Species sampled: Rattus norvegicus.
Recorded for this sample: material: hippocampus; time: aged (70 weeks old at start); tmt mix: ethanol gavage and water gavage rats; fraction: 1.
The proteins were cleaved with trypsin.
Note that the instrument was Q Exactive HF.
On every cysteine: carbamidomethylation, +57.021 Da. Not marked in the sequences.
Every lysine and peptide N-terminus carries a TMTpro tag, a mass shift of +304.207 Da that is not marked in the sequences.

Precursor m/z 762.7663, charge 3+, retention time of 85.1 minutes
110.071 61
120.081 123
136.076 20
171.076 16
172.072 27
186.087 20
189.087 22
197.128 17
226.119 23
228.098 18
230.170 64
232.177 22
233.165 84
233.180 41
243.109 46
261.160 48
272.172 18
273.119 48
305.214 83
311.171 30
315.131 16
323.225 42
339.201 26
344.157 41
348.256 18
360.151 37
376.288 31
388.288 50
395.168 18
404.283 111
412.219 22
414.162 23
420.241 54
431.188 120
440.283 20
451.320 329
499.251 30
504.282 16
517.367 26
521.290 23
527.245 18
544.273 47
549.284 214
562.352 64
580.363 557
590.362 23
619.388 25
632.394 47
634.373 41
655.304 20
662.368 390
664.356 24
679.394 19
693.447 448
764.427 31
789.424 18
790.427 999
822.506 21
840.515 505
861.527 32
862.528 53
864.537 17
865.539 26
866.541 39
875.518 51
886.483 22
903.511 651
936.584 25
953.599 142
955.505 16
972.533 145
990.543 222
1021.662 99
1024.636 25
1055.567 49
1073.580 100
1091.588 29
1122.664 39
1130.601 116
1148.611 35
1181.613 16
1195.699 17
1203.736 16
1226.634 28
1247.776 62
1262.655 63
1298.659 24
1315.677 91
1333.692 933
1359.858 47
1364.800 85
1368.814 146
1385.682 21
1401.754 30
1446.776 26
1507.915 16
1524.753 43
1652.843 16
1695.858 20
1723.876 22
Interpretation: DEIQISTGNALFIEK
Certainty: almost certain
Alternatives: nothing close
Calculated monoisotopic mass: 2285.2764 Da
Backbone bonds with an ion: 14 of 14
Neutral mass: 2285.277 Da
Order taken from the database: none
Matched peaks:
451.320: y1
580.363: y2
693.447: y3
840.515: y4
953.599: y5
1024.636: y6
1195.699: y8
420.241: b1
549.284: b2
662.368: b3
790.427: b4
903.511: b5
990.543: b6
1091.588: b7
1148.611: b8
1262.655: b9
1333.692: b10
1446.776: b11
562.352: y2-H2O
822.506: y4-H2O
886.483: b5-NH3
972.533: b6-H2O
1073.580: b7-H2O
1130.601: b8-H2O
1315.677: b10-H2O
521.290: a2
634.373: a3
875.518: a5
171.076: ST-H2O internal
172.072: GN internal
186.087: NA internal
189.087: ST internal
233.165: LF-CO internal
243.109: GNA internal
261.160: LF internal
273.119: TGN internal
344.157: TGNA internal
360.151: STGN internal
120.081: Imm-F
305.214: cleaved tag